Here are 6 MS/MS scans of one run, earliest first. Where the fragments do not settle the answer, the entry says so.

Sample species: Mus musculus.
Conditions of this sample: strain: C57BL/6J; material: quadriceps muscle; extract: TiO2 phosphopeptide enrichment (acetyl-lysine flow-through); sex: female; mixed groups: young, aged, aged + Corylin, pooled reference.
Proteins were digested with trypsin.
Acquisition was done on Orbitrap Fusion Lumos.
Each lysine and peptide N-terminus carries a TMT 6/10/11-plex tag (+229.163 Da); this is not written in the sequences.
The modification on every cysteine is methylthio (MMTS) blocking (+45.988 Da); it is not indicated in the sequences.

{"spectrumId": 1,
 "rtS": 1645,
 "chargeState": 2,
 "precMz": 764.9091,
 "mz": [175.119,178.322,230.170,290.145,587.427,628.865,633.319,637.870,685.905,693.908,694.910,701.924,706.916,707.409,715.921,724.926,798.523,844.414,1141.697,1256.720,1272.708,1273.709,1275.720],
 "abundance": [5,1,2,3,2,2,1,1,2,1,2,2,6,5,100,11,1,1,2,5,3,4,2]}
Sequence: KAAS(ph)LTEDR
Confidence: 0.98
Modified residues: phosphorylation on S4; Molecular formula: C56[13C]8H112N15[15N]2O23P; From protein: Eukaryotic translation initiation factor 4 gamma 1 (Eif4g1, Q6NZJ6); Neutral mass: 1527.804 Da
Assignments:
175.119  y_1+
290.145  y_2+
633.319  y_5+
587.427  b_1+
844.414  y_8-H3PO4+
798.523  b_4-H3PO4+
1141.697  b_7-H3PO4+
1256.720  b_8-H3PO4+
628.865  b_8-H3PO4++
715.921  precursor-H3PO4++
230.170  whole tag

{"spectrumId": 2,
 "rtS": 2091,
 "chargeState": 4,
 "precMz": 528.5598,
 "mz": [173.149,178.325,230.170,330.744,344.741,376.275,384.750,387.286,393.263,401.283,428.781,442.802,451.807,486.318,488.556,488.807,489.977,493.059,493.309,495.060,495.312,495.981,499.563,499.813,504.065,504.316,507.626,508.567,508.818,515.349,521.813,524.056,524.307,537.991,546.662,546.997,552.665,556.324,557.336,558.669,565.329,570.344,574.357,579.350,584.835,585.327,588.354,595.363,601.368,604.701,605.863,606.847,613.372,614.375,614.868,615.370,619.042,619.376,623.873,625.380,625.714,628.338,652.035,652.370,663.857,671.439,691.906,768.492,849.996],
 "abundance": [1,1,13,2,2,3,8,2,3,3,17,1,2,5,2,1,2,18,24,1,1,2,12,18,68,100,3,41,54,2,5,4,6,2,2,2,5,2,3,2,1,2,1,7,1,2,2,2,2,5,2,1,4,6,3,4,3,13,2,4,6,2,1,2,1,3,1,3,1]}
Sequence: TKLTS(ph)GEAPGVRK
Confidence: 0.70
Close rivals: TKLT(ph)SGEAPGVRK, 0.30
From protein: Titin (Ttn, A2ASS6); Neutral mass: 2110.210 Da
Assignments (first sequence):
376.275  y_1+
393.263  y_5++
428.781  y_6++
521.813  y_8++
344.741  b_2++
401.283  b_3++
451.807  b_4++
628.338  b_7++
663.857  b_8++
515.349  y_2-NH3+
768.492  y_5-NH3+
384.750  y_5-NH3++
556.324  y_9-H3PO4++
606.847  y_10-H3PO4++
442.802  b_4-H2O++
486.318  b_5-H3PO4++
579.350  b_7-H3PO4++
614.868  b_8-H3PO4++
691.906  b_10-H3PO4++
504.065  precursor-H3PO4++++
524.056  precursor-H2O++++
524.307  precursor-NH3++++
230.170  whole tag
504.316  precursor-H3PO4++++ M+1
615.370  b_8-H3PO4++ M+1

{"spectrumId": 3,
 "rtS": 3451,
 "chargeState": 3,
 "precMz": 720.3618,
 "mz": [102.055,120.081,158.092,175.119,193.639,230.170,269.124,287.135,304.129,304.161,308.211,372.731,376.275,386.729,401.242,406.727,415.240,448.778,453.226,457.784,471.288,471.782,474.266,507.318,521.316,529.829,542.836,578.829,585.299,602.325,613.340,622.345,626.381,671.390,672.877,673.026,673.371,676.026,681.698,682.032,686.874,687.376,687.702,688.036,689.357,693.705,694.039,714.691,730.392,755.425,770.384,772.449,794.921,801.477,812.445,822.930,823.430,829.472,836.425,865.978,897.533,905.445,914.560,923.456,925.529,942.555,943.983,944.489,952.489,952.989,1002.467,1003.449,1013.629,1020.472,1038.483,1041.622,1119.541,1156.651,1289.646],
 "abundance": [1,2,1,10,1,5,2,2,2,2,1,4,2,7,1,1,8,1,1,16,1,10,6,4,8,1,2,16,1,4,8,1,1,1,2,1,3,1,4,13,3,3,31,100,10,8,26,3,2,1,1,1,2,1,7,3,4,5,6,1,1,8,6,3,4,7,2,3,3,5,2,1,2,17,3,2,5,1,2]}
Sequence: RVGTEGLVDS(ph)FSQGLER
Confidence: 0.99
Modified residues: phosphorylation on S10; Molecular formula: C86[13C]4H149N25[15N]O33P; From protein: Serine/threonine-protein phosphatase 6 regulatory subunit 2 (Ppp6r2, Q8R3Q2); Neutral mass: 2158.064 Da
Assignments:
175.119  y_1+
304.161  y_2+
474.266  y_4+
602.325  y_5+
689.357  y_6+
836.425  y_7+
193.639  b_1++
772.449  b_5+
386.729  b_5++
829.472  b_6+
415.240  b_6++
942.555  b_7+
471.782  b_7++
1041.622  b_8+
521.316  b_8++
1156.651  b_9+
578.829  b_9++
158.092  y_1-NH3+
287.135  y_2-NH3+
585.299  y_5-NH3+
905.445  y_8-H3PO4+
453.226  y_8-H3PO4++
1020.472  y_9-H3PO4+
1119.541  y_10-H3PO4+
1289.646  y_12-H3PO4+
626.381  b_4-NH3+
755.425  b_5-NH3+
812.445  b_6-NH3+
406.727  b_6-NH3++
925.529  b_7-NH3+
613.340  b_10-H3PO4++
686.874  b_11-H3PO4++
730.392  b_12-H3PO4++
822.930  b_14-H3PO4++
801.477  a_6+
914.560  a_7+
1013.629  a_8+
687.702  precursor-H3PO4+++
714.691  precursor-NH3+++
102.055  E immonium
120.081  F immonium
230.170  whole tag
687.376  b_11-H3PO4++ M+1
823.430  b_14-H3PO4++ M+1

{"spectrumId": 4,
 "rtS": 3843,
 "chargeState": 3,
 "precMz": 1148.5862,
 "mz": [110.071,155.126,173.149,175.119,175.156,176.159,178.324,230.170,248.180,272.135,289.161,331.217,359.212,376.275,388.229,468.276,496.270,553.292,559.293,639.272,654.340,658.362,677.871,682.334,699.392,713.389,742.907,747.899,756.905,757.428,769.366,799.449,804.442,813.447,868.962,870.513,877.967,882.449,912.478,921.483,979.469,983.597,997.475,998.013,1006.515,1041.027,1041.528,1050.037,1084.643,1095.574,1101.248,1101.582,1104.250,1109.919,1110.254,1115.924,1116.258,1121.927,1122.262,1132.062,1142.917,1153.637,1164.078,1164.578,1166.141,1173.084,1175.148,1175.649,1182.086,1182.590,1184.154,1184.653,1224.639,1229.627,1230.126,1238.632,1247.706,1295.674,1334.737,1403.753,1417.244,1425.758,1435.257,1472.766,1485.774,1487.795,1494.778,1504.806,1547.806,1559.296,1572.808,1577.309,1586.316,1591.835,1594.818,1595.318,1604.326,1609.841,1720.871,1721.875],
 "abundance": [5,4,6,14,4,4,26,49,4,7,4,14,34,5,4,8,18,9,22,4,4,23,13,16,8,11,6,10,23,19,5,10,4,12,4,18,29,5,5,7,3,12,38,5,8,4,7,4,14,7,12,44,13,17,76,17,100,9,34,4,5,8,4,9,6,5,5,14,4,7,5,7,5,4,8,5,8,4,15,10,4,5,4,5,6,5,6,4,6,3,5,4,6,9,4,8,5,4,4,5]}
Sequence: EHGESLDKASIESTS(ph)SYTLLVVGNVNR
Confidence: 0.85
Close rivals: EHGESLDKASIES(ph)TSSYTLLVVGNVNR, 0.05; EHGESLDKASIEST(ph)SSYTLLVVGNVNR, 0.05
Modified residues: phosphorylation on S15; Molecular formula: C139[13C]8H242N37[15N]2O53P; From protein: Titin (Ttn, A2ASS6); Neutral mass: 3442.737 Da
Assignments (first sequence):
175.119  y_1+
289.161  y_2+
388.229  y_3+
559.293  y_5+
658.362  y_6+
757.428  y_7+
870.513  y_8+
983.597  y_9+
1084.643  y_10+
1247.706  y_11+
1334.737  y_12+
359.212  b_1+
496.270  b_2+
553.292  b_3+
682.334  b_4+
769.366  b_5+
882.449  b_6+
997.475  b_7+
677.871  b_8++
1425.758  b_9+
713.389  b_9++
756.905  b_10++
813.447  b_11++
877.967  b_12++
921.483  b_13++
272.135  y_2-NH3+
1403.753  y_13-H3PO4+
1504.806  y_14-H3PO4+
1591.835  y_15-H3PO4+
1720.871  y_16-H3PO4+
1175.148  y_20-H3PO4++
979.469  b_7-H2O+
747.899  b_10-H2O++
804.442  b_11-H2O++
868.962  b_12-H2O++
912.478  b_13-H2O++
1006.515  b_15-H3PO4++
1050.037  b_16-H3PO4++
1182.086  b_18-H3PO4++
1238.632  b_19-H3PO4++
1586.316  b_26-H3PO4++
331.217  a_1+
468.276  a_2+
654.340  a_4+
1115.924  precursor-H3PO4+++
1142.917  precursor-NH3+++
110.071  H immonium
230.170  whole tag
1175.649  y_20-H3PO4++ M+1
1182.590  b_18-H3PO4++ M+1
1721.875  y_16-H3PO4+ M+1

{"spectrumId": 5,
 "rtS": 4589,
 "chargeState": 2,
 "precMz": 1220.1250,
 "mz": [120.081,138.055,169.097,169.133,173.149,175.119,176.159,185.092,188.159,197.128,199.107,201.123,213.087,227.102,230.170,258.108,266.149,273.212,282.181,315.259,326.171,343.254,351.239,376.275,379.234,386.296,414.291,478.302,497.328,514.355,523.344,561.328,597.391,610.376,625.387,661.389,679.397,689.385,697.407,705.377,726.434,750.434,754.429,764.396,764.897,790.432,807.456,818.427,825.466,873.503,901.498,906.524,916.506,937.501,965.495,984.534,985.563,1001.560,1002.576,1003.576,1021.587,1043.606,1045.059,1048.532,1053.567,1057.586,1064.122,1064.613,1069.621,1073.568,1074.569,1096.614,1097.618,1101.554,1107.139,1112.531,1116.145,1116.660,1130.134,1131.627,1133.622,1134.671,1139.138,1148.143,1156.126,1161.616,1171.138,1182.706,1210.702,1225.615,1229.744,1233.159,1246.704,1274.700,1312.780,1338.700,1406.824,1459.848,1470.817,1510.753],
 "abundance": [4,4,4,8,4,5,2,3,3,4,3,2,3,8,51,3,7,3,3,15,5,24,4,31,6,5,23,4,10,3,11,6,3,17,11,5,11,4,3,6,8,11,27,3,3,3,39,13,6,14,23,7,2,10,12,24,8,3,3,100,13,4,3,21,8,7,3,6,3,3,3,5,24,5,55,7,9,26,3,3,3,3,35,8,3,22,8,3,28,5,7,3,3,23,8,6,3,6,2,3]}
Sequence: LAM(ox)QEFM(ox)ILPVGAS(ph)SFK
Confidence: 0.98
Modified residues: oxidation on M3, oxidation on M7 and phosphorylation on S14; Molecular formula: C102[13C]8H178N21[15N]2O32PS2; From protein: Beta-enolase (Eno3, P21550); Neutral mass: 2438.235 Da
Assignments:
376.275  y_1+
523.344  y_2+
610.376  y_3+
1101.554  y_8+
343.254  b_1+
414.291  b_2+
561.328  b_3+
689.385  b_4+
818.427  b_5+
965.495  b_6+
1112.531  b_7+
1225.615  b_8+
1338.700  b_9+
679.397  y_4-H3PO4+
750.434  y_5-H3PO4+
807.456  y_6-H3PO4+
906.524  y_7-H3PO4+
1003.576  y_8-H3PO4+
1116.660  y_9-H3PO4+
1229.744  y_10-H3PO4+
497.328  b_3-CH4SO+
625.387  b_4-CH4SO+
754.429  b_5-CH4SO+
901.498  b_6-CH4SO+
1048.532  b_7-CH4SO+
1161.616  b_8-CH4SO+
1274.700  b_9-CH4SO+
1470.817  b_11-CH4SO+
315.259  a_1+
386.296  a_2+
661.389  a_4+
790.432  a_5+
937.501  a_6+
1171.138  precursor-H3PO4++
120.081  F immonium
230.170  whole tag

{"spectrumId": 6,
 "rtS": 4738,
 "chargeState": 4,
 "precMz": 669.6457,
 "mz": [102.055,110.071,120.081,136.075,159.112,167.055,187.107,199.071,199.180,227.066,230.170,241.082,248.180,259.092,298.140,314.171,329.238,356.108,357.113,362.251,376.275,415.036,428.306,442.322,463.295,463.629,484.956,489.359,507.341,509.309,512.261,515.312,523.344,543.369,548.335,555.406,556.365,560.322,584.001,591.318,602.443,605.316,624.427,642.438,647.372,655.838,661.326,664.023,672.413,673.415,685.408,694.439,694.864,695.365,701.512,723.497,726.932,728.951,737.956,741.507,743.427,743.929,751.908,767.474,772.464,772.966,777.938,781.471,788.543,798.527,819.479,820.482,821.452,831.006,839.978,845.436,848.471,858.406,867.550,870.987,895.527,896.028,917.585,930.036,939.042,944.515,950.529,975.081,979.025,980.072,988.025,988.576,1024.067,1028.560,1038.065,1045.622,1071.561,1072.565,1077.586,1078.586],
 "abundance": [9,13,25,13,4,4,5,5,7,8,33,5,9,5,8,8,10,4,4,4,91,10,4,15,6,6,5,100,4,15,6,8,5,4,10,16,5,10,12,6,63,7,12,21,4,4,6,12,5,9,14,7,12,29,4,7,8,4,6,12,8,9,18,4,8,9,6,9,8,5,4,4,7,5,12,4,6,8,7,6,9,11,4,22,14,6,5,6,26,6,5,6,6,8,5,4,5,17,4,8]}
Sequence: VLISVGS(ph)YKSSVESVLIK
Confidence: 0.98
Modified residues: phosphorylation on S7; Molecular formula: C111[13C]12H211N23[15N]3O36P; From protein: Guanine nucleotide exchange protein SMCR8 (Smcr8, Q3UMB5); Neutral mass: 2674.554 Da
Assignments:
376.275  y_1+
489.359  y_2+
602.443  y_3+
701.512  y_4+
788.543  y_5+
917.585  y_6+
329.238  b_1+
442.322  b_2+
555.406  b_3+
642.438  b_4+
741.507  b_5+
798.527  b_6+
743.427  b_9++
944.515  b_13++
988.025  b_14++
624.427  b_4-H2O+
723.497  b_5-H2O+
867.550  b_7-H3PO4+
694.439  b_9-H3PO4++
737.956  b_10-H3PO4++
777.938  b_10-H2O++
781.471  b_11-H3PO4++
821.452  b_11-H2O++
831.006  b_12-H3PO4++
870.987  b_12-H2O++
895.527  b_13-H3PO4++
939.042  b_14-H3PO4++
979.025  b_14-H2O++
988.576  b_15-H3PO4++
1028.560  b_15-H2O++
159.112  int. SV-CO
187.107  int. SV
102.055  E immonium
136.075  Y immonium
230.170  whole tag
743.929  b_9++ M+1
896.028  b_13-H3PO4++ M+1